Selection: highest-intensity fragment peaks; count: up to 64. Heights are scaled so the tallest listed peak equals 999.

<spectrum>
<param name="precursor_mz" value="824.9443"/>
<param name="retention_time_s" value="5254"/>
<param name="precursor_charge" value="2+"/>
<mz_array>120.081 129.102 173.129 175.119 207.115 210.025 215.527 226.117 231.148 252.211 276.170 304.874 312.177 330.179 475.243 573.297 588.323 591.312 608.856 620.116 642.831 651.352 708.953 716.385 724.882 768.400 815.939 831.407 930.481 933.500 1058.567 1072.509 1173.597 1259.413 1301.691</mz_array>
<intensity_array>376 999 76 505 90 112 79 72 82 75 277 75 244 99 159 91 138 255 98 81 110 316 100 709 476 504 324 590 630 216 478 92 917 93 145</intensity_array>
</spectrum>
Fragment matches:
120.081: imm. F
173.129: a(2)
175.119: y(1)
276.170: FK internal
312.177: y(2)
330.179: b(3)-H2O
475.243: y(3)
573.297: b(5)-H2O
588.323: y(4)
591.312: b(5)
642.831: y(10)-NH3++
651.352: y(10)++
716.385: y(5)
724.882: y(11)++
768.400: y(12)++
815.939: prec-H2O++
831.407: y(6)
930.481: y(7)
933.500: b(8)
1058.567: y(8)
1173.597: y(9)
1301.691: y(10)
What it could be:
1. ISFKDKVDQLYHR (prob. 0.99)
Modified residues: none | Formula: C75H117N21O21 | Theoretical neutral mass: 1647.8733 Da | Mass error: +0.5 ppm

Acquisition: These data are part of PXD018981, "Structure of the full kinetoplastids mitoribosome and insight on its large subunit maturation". Species in the dataset: Leishmania tarentolae and Trypanosoma cruzi cruzi. Digestion of the proteins employed trypsin. Instrument for these spectra: Q Exactive.